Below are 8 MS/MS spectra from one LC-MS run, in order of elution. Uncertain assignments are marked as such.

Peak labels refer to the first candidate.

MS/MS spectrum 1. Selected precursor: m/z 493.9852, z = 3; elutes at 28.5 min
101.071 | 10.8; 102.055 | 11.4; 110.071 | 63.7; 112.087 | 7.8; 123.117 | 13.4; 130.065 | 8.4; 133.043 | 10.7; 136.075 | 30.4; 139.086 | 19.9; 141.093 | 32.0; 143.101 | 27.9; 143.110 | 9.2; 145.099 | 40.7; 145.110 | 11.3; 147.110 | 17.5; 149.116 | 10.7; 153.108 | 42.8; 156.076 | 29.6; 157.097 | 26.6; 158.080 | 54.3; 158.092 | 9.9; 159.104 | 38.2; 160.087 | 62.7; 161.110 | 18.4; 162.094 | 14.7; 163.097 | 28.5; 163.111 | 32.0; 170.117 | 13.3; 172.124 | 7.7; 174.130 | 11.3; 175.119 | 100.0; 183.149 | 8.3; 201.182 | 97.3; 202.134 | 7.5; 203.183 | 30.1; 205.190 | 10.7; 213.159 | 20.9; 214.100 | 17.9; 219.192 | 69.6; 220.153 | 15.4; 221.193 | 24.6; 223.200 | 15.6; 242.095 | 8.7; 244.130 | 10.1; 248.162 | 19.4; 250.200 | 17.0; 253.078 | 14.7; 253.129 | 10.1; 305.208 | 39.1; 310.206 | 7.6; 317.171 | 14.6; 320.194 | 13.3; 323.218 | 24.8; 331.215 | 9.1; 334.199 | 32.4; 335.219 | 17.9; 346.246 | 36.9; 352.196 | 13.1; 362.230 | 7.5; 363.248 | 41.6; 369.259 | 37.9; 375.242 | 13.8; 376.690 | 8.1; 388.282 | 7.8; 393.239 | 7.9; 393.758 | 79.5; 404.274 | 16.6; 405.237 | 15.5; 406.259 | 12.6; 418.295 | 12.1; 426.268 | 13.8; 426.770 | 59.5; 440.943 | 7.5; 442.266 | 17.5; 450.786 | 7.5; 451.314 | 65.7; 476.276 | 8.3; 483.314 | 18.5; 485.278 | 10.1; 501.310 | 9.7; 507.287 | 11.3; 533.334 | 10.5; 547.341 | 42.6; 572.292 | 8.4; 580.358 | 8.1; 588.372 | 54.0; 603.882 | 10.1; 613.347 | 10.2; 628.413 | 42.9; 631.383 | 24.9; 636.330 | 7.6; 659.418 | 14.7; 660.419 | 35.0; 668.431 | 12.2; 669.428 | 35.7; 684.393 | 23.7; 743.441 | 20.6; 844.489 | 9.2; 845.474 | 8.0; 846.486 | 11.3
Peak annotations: 101.071 [imm(Q)], 112.087 [imm(R-NH3)], 158.092 [y_1-NH3], 175.119 [y_1], 369.259 [b_1^2+], 426.770 [b_2^2+], 483.314 [b_3^2+], 547.341 [b_4^2+], 603.882 [b_5^2+], 628.413 [y_5], 743.441 [y_6]
Putative IDs:
- [iTRAQ8plex]-K[iTRAQ8plex]DLQIVR	0.80

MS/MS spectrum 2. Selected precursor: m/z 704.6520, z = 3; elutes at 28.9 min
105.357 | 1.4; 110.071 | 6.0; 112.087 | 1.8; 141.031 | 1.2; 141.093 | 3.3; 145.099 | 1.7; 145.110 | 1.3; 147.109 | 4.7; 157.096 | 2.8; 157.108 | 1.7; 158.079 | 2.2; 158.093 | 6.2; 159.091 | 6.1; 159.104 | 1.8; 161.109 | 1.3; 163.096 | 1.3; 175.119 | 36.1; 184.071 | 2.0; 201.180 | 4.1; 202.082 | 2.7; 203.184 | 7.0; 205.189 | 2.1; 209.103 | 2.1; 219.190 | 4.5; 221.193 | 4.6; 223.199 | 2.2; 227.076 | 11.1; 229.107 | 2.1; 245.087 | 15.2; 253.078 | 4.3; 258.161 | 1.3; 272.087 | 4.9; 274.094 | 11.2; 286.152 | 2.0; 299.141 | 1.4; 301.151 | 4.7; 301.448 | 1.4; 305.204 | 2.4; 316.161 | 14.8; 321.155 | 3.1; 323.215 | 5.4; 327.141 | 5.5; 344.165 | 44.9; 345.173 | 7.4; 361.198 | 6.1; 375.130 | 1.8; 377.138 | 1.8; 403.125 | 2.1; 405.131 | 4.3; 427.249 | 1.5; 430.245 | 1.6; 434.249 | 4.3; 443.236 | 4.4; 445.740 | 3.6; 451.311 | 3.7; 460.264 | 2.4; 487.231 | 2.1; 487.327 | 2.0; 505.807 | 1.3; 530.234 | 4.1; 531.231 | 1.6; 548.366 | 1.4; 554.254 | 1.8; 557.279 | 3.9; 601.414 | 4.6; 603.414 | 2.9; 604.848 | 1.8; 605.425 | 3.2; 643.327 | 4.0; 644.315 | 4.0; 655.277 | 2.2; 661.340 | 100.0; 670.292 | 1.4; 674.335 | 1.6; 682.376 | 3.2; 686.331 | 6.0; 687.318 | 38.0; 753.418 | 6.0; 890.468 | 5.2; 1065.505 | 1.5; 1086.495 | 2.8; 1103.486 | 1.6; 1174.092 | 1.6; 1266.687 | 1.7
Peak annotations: none
Putative IDs: no reliable match

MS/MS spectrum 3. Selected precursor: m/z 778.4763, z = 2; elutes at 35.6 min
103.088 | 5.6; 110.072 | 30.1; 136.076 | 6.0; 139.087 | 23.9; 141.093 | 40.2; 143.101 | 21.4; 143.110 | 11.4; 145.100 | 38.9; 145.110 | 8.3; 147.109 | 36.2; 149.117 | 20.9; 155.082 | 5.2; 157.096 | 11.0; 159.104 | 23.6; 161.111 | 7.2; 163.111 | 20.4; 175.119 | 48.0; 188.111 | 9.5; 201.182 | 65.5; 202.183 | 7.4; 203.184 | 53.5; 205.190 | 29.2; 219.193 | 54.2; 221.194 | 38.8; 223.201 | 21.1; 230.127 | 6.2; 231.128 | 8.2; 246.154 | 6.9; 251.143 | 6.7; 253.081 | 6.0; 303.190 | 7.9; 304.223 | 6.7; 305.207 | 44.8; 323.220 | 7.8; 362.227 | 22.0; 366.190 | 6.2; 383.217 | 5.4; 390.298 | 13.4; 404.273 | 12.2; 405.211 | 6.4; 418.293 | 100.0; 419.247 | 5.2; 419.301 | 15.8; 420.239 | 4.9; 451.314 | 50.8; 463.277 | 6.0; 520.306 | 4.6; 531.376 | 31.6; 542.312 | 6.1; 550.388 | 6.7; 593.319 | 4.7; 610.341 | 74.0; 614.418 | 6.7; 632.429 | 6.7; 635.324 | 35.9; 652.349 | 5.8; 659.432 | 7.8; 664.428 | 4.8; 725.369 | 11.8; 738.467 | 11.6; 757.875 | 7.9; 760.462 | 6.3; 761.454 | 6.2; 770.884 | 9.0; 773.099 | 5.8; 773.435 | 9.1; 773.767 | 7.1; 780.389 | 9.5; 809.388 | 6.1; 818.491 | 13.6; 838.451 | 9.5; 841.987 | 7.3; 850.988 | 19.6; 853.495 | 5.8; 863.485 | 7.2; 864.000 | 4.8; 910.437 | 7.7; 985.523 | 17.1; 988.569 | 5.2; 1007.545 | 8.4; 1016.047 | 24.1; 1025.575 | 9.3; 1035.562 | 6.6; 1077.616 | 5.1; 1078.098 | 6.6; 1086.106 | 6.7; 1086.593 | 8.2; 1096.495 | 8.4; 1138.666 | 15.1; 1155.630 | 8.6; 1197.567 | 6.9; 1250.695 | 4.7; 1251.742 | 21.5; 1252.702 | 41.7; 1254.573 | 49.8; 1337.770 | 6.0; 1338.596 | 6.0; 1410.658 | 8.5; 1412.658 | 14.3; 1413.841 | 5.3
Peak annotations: 390.298 [a_1], 418.293 [b_1], 451.314 [y_1], 531.376 [b_2], 550.388 [y_2], 614.418 [b_3-H2O], 632.429 [b_3], 738.467 [y_4], 818.491 [b_5], 853.495 [y_5], 988.569 [b_7-H2O], 1025.575 [y_7], 1138.666 [y_8]
Putative IDs:
- [iTRAQ8plex]-ILTADSTVK[iTRAQ8plex]	0.90

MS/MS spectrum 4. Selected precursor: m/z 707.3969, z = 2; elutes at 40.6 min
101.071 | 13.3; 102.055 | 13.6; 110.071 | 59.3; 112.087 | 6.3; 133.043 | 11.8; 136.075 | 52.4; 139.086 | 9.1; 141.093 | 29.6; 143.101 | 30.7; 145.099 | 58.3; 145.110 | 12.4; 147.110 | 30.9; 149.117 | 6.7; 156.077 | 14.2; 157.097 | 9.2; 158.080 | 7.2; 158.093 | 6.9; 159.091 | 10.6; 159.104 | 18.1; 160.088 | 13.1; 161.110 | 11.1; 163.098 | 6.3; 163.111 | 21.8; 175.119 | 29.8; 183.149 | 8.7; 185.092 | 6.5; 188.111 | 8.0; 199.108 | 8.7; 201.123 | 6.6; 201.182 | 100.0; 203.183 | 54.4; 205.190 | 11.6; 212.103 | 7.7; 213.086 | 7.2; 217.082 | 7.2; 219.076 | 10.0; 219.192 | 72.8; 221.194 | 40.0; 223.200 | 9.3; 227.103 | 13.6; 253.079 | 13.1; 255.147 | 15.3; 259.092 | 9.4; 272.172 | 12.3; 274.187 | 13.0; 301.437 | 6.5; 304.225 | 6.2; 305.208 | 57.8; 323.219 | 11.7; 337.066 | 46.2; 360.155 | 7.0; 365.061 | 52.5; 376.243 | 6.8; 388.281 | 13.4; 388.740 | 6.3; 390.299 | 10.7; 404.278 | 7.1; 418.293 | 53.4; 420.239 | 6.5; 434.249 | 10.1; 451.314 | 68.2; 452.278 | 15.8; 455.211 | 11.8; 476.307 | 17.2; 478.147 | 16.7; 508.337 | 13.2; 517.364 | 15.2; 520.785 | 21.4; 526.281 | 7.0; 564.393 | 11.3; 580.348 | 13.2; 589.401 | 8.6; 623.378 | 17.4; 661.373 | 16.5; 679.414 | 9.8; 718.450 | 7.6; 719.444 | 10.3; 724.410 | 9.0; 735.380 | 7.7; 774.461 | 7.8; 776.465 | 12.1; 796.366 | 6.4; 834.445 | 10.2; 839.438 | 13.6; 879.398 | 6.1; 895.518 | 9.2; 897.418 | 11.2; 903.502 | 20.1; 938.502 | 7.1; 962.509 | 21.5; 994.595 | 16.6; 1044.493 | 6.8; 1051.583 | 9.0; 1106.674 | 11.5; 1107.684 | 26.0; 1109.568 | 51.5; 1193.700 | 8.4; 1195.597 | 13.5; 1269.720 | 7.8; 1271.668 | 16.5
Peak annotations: 101.071 [imm(Q)], 112.087 [imm(R-NH3)], 158.093 [y_1-NH3], 175.119 [y_1], 255.147 [y_2-NH3], 272.172 [y_2], 452.278 [b_1], 580.348 [b_2], 679.414 [b_3], 735.380 [y_6], 834.445 [y_7], 962.509 [y_8]
Putative IDs:
- [iTRAQ8plex]-FQVTTNFPR	0.55

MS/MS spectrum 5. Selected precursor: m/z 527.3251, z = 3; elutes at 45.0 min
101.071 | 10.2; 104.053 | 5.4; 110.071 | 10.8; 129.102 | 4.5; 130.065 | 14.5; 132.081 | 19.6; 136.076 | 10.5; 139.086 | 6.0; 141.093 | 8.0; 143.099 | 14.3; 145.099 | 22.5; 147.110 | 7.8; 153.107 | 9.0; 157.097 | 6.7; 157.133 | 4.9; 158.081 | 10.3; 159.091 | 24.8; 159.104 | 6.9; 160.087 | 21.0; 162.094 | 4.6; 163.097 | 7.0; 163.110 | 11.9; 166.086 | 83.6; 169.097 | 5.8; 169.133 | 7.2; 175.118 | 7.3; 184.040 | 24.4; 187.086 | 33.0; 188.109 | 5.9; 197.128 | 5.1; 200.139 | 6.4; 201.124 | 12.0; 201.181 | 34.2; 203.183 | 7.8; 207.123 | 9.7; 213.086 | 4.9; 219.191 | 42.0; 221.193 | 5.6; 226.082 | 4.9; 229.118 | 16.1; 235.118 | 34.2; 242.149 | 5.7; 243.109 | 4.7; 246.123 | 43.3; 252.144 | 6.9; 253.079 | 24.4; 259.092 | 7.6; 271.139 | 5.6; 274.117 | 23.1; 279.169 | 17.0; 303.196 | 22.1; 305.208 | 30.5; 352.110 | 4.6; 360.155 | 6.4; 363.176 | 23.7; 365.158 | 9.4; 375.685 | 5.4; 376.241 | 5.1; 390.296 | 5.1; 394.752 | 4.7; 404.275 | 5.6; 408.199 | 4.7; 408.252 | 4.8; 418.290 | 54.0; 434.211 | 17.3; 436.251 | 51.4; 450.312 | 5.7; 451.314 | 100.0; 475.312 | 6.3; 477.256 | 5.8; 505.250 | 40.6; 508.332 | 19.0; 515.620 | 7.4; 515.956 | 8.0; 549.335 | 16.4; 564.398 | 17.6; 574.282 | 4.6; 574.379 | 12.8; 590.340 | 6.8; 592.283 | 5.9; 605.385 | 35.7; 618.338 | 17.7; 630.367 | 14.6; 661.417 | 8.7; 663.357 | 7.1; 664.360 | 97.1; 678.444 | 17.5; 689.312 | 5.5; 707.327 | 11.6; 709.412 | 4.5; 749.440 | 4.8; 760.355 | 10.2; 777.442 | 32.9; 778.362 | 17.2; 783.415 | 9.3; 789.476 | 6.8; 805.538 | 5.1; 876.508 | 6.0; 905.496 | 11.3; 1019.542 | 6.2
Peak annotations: 303.196 [y_3^2+], 305.208 [cleaved tag], 390.296 [a_1], 418.290 [b_1], 451.314 [y_1], 508.332 [y_2], 605.385 [y_3], 630.367 [b_3], 749.440 [a_4], 777.442 [b_4], 876.508 [b_5]
Putative IDs:
- [iTRAQ8plex]-IPDFVVPGK[iTRAQ8plex]	0.90

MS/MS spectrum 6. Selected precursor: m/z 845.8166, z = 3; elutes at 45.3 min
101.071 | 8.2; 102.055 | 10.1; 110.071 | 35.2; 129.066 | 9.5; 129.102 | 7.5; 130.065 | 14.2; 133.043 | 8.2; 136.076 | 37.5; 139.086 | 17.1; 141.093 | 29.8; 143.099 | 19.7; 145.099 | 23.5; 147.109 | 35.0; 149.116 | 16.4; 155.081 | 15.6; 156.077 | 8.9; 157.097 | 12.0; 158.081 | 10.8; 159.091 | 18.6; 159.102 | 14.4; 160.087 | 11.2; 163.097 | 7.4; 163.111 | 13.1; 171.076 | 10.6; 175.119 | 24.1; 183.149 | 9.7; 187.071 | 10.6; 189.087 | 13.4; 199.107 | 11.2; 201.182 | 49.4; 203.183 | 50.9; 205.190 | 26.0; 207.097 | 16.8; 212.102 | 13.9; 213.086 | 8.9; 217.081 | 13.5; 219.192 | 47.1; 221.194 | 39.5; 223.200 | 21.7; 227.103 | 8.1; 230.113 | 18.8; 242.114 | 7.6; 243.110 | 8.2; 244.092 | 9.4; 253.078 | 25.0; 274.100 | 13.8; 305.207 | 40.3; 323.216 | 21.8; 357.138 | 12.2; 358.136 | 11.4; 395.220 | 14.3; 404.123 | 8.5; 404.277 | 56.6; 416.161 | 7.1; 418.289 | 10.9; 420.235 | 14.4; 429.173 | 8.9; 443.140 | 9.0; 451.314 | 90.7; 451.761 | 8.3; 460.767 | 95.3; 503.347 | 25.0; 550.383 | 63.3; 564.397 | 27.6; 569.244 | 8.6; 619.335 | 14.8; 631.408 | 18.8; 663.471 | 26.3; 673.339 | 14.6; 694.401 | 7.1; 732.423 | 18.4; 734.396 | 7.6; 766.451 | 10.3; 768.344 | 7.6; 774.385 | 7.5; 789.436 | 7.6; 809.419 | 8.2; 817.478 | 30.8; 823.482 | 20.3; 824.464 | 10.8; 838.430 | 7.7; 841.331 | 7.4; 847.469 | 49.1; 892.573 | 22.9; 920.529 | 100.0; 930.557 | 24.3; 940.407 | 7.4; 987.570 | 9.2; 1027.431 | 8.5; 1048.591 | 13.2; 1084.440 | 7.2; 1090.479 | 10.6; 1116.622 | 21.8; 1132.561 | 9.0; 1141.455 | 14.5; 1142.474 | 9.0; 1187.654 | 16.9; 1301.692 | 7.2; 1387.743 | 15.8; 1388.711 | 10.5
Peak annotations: 101.071 [imm(Q)], 102.055 [imm(E)], 358.136 [internal-NQD], 404.277 [b_1], 429.173 [internal-ANQD], 451.314 [y_1], 503.347 [b_2], 550.383 [y_2], 631.408 [b_3], 663.471 [y_3], 817.478 [b_5], 892.573 [y_5], 930.557 [b_6], 987.570 [b_7], 1116.622 [b_8], 1187.654 [b_9], 1301.692 [b_10]
Putative IDs:
- [iTRAQ8plex]-VVQGELGEANQDVTQIVK[iTRAQ8plex]	0.99

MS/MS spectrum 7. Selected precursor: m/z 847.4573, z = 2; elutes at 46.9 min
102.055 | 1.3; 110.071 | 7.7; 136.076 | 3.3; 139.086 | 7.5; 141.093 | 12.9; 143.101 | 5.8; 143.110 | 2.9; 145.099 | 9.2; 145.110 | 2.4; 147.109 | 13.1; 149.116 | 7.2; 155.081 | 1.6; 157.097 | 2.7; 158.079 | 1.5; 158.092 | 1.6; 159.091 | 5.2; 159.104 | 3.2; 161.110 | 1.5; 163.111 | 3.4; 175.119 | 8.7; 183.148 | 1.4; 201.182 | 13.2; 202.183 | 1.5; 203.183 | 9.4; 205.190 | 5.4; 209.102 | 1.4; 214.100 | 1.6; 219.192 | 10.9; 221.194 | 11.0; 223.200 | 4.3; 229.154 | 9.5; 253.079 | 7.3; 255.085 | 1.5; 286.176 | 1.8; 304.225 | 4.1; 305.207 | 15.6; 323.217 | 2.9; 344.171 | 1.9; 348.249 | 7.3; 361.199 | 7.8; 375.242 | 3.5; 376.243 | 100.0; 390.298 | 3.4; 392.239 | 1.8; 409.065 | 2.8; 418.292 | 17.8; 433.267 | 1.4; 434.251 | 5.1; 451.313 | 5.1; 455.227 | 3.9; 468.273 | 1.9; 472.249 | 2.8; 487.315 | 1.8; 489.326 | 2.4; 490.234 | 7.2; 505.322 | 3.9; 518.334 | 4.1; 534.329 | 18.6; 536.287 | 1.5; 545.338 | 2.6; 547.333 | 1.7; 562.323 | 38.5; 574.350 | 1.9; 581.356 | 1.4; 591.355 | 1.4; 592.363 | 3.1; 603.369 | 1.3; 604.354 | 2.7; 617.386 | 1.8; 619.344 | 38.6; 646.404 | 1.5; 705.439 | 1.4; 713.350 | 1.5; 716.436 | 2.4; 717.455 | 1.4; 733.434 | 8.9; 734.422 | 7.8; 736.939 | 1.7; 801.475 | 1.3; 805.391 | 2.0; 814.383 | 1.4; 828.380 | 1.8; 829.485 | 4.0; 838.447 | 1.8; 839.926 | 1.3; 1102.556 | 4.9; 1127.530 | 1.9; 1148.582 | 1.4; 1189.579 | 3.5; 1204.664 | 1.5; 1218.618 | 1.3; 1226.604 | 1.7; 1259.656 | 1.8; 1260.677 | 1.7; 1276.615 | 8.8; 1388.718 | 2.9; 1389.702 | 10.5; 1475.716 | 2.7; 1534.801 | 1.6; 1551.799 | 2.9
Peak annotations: 102.055 [imm(E)], 158.092 [y_1-NH3], 159.091 [imm(W)], 175.119 [y_1], 344.171 [y_2-NH3], 361.199 [y_2], 390.298 [a_1], 418.292 [b_1], 487.315 [b_2-H2O], 490.234 [y_3], 505.322 [b_2], 574.350 [b_3-H2O], 592.363 [b_3], 805.391 [y_6], 838.447 [precursor-H2O^2+], 1102.556 [y_9], 1189.579 [y_10], 1204.664 [b_9], 1276.615 [y_11]
Putative IDs:
- [iTRAQ8plex]-LSSPSLSIDEWR	0.90

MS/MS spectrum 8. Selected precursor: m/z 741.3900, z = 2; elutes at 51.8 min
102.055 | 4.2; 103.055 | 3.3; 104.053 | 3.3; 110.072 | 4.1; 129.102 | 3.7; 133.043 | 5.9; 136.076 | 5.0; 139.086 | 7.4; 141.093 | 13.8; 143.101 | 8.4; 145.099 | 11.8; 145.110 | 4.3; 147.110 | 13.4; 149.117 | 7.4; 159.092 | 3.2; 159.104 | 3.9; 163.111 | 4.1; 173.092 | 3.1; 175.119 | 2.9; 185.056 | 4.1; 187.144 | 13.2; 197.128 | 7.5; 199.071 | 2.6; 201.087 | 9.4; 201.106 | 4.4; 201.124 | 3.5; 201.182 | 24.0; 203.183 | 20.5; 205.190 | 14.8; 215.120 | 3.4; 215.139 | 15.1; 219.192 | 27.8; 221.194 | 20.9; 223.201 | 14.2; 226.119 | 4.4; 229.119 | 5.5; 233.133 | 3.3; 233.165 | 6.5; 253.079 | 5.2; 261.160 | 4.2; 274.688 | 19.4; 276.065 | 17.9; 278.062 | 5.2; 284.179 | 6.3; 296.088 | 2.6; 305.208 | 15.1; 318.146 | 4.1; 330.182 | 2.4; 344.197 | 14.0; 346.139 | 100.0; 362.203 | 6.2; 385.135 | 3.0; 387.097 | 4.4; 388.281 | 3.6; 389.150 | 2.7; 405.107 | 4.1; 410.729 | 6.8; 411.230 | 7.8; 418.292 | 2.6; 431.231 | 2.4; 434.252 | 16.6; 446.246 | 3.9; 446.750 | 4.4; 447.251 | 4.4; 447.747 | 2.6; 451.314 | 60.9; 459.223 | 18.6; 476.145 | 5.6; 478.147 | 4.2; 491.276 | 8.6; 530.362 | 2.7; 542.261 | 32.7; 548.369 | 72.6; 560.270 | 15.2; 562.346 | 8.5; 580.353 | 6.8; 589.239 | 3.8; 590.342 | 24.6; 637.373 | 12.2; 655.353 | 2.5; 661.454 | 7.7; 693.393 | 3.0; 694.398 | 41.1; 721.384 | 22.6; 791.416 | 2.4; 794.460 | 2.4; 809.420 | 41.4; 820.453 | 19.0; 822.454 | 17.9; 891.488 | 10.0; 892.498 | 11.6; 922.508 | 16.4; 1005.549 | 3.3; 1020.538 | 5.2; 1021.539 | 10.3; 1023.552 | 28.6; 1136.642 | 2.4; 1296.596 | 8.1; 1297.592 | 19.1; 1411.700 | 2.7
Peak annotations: none
Putative IDs: no reliable match

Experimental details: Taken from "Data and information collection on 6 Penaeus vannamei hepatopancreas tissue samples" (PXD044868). Sampled organism(s): Penaeus vannamei. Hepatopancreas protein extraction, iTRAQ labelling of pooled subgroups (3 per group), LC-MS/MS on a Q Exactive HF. Experimental condition: material: hepatopancreas; treatment: white spot syndrome virus infection; time: 12 h post infection. Digestion was done with trypsin. Instrument = Q Exactive HF.